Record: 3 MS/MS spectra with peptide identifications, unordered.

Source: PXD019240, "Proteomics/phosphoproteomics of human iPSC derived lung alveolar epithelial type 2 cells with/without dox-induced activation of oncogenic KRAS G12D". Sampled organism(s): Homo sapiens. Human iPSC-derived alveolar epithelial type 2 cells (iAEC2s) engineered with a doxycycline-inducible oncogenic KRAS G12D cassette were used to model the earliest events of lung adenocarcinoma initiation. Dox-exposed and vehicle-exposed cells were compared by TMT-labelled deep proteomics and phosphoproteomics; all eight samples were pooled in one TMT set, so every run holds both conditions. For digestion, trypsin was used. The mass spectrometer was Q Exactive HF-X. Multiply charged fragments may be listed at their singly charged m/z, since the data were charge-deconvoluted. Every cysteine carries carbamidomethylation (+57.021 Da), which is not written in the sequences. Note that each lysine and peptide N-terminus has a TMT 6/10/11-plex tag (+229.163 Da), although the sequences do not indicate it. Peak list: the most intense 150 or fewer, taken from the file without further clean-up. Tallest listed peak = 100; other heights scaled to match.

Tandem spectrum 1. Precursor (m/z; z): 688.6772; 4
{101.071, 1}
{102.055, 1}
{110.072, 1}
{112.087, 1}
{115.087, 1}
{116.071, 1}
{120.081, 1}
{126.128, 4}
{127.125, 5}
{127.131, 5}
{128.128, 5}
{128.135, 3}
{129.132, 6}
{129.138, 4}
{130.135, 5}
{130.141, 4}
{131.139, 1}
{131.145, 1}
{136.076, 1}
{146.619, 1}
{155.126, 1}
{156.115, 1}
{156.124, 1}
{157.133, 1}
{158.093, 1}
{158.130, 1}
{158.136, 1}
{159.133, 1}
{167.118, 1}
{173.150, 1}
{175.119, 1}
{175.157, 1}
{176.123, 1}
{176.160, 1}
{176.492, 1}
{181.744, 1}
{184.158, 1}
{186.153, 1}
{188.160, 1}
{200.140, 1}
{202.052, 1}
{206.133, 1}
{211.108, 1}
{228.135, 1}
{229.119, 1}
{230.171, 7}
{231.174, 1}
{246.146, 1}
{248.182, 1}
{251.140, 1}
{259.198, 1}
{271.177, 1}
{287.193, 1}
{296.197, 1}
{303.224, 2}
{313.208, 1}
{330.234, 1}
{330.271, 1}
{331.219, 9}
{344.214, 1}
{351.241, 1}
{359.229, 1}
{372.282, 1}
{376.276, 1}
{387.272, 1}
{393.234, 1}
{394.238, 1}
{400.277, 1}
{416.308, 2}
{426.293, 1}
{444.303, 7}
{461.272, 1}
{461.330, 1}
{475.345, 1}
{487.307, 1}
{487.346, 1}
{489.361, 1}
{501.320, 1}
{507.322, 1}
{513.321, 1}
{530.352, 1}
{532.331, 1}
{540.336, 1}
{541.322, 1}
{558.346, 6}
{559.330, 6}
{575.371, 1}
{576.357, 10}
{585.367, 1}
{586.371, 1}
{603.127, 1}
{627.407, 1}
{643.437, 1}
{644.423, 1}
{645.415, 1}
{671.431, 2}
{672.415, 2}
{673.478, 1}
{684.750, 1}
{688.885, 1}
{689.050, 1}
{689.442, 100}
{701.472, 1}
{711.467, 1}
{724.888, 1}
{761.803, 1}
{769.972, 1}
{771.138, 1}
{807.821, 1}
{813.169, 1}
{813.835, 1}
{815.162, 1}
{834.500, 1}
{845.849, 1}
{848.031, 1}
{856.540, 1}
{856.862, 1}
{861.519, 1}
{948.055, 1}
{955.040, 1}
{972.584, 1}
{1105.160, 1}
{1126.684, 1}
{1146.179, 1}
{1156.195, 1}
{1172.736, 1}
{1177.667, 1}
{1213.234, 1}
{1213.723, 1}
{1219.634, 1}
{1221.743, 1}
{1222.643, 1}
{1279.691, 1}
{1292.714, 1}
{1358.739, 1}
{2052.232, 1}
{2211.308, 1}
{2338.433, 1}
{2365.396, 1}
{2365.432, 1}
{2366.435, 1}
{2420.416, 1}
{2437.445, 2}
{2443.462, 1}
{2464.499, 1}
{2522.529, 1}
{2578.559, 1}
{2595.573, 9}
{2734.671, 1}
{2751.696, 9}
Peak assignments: 175.12 y1 +R; 387.27 y3 +VI; 501.32 y6(2+) +KQE; 586.37 y8(2+) +LG; 344.21 b1 +N; 701.47 b2 +K; 351.24 b2(2+); 2365.43 b12; 2464.50 b13 +V; 158.09 y1-NH3; 271.18 y2-NH3; 673.48 a2; 2751.70 precursor; 101.07 Imm-Q; 102.06 Imm-E; 112.09 Imm-R-NH3; 120.08 Imm-F; 230.17 intact tag; 126.13 tag reporter; 127.13 tag reporter; 127.13 tag reporter; 128.13 tag reporter; 128.14 tag reporter; 129.13 tag reporter; 129.14 tag reporter; 130.14 tag reporter; 130.14 tag reporter; 131.14 tag reporter; 131.15 tag reporter; 176.12 y1 isotope; 231.17 intact tag isotope; 2366.44 b12 isotope
Sequence: NKPFKFMLGKQEVIR
Chance of being right: 90%
PTMs: only the fixed ones
Error: -0.3 ppm
Measured neutral mass: 2750.680 Da

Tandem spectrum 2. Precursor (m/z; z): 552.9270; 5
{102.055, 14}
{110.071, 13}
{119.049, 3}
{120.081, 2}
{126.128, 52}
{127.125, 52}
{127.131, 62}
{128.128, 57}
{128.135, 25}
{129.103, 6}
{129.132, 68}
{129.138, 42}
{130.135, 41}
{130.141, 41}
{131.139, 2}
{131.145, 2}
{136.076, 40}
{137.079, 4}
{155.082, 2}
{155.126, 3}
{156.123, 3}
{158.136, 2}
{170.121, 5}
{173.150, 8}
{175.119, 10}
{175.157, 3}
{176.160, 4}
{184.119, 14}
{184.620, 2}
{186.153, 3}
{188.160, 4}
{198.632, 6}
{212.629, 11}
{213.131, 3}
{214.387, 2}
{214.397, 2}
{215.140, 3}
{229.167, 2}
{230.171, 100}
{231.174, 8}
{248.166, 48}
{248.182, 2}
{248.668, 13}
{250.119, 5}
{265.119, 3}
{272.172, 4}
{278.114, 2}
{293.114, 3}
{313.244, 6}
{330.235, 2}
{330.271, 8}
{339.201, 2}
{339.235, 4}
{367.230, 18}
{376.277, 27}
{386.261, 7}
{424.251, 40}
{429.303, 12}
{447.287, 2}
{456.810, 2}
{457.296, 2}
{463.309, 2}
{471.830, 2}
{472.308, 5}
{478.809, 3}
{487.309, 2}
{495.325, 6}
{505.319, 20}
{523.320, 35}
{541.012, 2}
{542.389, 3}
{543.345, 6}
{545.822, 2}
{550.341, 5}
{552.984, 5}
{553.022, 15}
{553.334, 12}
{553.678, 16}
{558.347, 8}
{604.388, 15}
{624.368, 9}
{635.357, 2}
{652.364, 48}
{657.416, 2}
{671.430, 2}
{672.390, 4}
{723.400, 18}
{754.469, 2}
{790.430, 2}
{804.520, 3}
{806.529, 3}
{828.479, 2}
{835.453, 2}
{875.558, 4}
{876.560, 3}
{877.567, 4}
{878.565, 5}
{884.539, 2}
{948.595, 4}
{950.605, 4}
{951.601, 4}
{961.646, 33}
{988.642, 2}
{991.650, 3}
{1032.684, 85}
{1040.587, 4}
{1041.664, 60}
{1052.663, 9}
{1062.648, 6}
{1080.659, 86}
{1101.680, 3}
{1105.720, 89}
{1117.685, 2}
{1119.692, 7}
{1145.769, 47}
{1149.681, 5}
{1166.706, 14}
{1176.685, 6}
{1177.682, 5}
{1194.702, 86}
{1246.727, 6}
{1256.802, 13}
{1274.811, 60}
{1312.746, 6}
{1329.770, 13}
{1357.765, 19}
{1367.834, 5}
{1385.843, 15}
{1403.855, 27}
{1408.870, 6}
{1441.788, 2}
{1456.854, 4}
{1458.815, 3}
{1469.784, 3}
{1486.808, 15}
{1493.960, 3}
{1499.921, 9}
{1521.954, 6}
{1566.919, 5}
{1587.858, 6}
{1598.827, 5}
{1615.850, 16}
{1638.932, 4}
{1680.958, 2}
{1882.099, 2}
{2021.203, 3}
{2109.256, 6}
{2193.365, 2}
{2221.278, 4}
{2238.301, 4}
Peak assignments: 376.28 y1 +K; 505.32 y2 +E; 604.39 y3 +V; 961.65 y4 +K; 1032.68 y5 +A; 1145.77 y6 +I; 1274.81 y7 +E; 1403.86 y8 +E; 1566.92 y9 +Y; 1680.96 y10 +N; 2109.26 y12 +AK; 2238.30 y13 +E; 367.23 b1 +H; 184.12 b1(2+); 424.25 b2 +G; 212.63 b2(2+); 523.32 b3 +V; 652.36 b4 +E; 723.40 b5 +A; 1080.66 b6 +K; 1194.70 b7 +N; 1357.77 b8 +Y; 1486.81 b9 +E; 1615.85 b10 +E; 487.31 y2-H2O; 1256.80 y7-H2O; 1385.84 y8-H2O; 2021.20 y11-NH3; 2221.28 y13-NH3; 1062.65 b6-H2O; 1176.69 b7-H2O; 1469.78 b9-NH3; 1598.83 b10-NH3; 339.24 a1; 495.33 a3; 624.37 a4; 1052.66 a6; 1166.71 a7; 1329.77 a8; 1458.82 a9; 1587.86 a10; 250.12 int(NY-CO); 265.12 int(YE-CO); 278.11 int(NY); 293.11 int(YE); 429.30 int(AK); 472.31 int(KN); 542.39 int(IAK); 543.35 int(AKN); 558.35 int(EAK); 657.42 int(VEAK); 671.43 int(EIAK); 672.39 int(EAKN); 102.06 Imm-E; 110.07 Imm-H; 136.08 Imm-Y; 230.17 intact tag; 126.13 tag reporter; 127.13 tag reporter; 127.13 tag reporter; 128.13 tag reporter; 128.14 tag reporter; 129.13 tag reporter; 129.14 tag reporter; 130.14 tag reporter; 130.14 tag reporter; 131.14 tag reporter; 131.15 tag reporter; 137.08 Imm-Y isotope; 184.62 b1(2+) isotope; 213.13 b2(2+) isotope; 231.17 intact tag isotope; 1177.68 b7-H2O isotope
Sequence: HGVEAKNYEEIAKVEK
Chance of being right: 99%
PTMs: only the fixed ones
Error: -0.2 ppm
Measured neutral mass: 2759.599 Da

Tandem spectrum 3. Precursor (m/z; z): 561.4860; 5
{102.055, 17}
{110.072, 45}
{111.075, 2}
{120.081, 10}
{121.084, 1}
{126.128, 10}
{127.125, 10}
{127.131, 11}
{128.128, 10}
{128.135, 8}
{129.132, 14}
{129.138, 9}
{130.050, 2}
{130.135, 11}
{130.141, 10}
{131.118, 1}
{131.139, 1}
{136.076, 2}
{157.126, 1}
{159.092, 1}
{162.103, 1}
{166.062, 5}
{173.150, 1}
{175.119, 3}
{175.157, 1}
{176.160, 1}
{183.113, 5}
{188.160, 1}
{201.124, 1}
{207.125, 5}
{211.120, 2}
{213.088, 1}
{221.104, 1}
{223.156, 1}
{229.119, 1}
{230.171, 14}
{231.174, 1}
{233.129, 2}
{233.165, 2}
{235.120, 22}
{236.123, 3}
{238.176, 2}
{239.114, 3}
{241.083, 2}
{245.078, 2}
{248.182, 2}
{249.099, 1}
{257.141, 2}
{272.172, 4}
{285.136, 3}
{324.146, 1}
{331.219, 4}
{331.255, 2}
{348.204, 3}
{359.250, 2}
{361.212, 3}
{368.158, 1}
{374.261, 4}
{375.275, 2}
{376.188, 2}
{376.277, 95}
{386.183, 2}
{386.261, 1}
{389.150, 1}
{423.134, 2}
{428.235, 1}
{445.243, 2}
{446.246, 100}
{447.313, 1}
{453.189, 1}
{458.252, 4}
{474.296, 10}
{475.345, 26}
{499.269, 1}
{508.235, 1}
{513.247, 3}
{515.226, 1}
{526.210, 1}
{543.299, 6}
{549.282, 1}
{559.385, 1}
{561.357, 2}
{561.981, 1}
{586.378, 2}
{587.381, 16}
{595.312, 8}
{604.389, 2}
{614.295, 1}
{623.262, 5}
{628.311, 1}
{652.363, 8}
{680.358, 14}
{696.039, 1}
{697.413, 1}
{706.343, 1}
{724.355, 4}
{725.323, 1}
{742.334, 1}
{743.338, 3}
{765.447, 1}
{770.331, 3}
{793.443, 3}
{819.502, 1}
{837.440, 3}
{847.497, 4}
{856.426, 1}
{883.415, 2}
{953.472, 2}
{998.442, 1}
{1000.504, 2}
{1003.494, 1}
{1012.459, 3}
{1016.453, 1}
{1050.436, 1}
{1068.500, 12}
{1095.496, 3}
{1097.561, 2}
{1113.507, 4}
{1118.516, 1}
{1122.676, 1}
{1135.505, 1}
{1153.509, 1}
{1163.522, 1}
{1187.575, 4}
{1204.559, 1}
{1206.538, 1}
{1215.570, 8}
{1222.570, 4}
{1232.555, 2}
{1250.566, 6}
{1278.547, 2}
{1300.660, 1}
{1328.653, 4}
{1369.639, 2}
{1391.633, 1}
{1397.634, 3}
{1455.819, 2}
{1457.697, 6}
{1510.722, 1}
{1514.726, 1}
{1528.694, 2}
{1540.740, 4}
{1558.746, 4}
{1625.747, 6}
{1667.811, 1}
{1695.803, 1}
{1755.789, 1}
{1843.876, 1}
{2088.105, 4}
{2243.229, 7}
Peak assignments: 376.28 y1 +K; 475.35 y2 +V; 238.18 y2(2+); 604.39 y3 +E; 331.22 b1 +T; 446.25 b2 +D; 543.30 b3 +P; 680.36 b4 +H; 793.44 b5 +L; 953.47 b6 +C; 1068.50 b7 +D; 1215.57 b8 +F; 1328.65 b9 +L; 1457.70 b10 +E; 1558.75 b11 +T; 1695.80 b12 +H; 359.25 y1-NH3; 586.38 y3-H2O; 428.24 b2-H2O; 1540.74 b11-H2O; 652.36 a4; 765.45 a5; 1187.58 a8; 1300.66 a9; 1667.81 a12; 201.12 int(LD-CO); 207.13 int(PH-CO); 211.12 int(TH-CO); 213.09 int(DP); 221.10 int(TH-H2O); 229.12 int(LD); 235.12 int(PH); 239.11 int(TH); 245.08 int(DE); 257.14 int(HF-CO); 285.14 int(HF); 348.20 int(PHL); 368.16 int(ETH); 376.19 int(DFL); 386.18 int(THF); 389.15 int(LCD); 423.13 int(CDF); 499.27 int(THFL); 508.24 int(PHLC); 513.25 int(HFLD); 515.23 int(ETHF); 526.21 int(HLCD); 623.26 int(PHLCD); 770.33 int(PHLCDF); 102.06 Imm-E; 110.07 Imm-H; 120.08 Imm-F; 230.17 intact tag; 126.13 tag reporter; 127.13 tag reporter; 127.13 tag reporter; 128.13 tag reporter; 128.14 tag reporter; 129.13 tag reporter; 129.14 tag reporter; 130.14 tag reporter; 130.14 tag reporter; 131.14 tag reporter; 111.08 Imm-H isotope; 121.08 Imm-F isotope; 231.17 intact tag isotope; 236.12 int(PH) isotope
Sequence: TDPHLCDFLETHFLDEEVK
Chance of being right: 99%
PTMs: only the fixed ones
Error: -0.1 ppm
Measured neutral mass: 2802.394 Da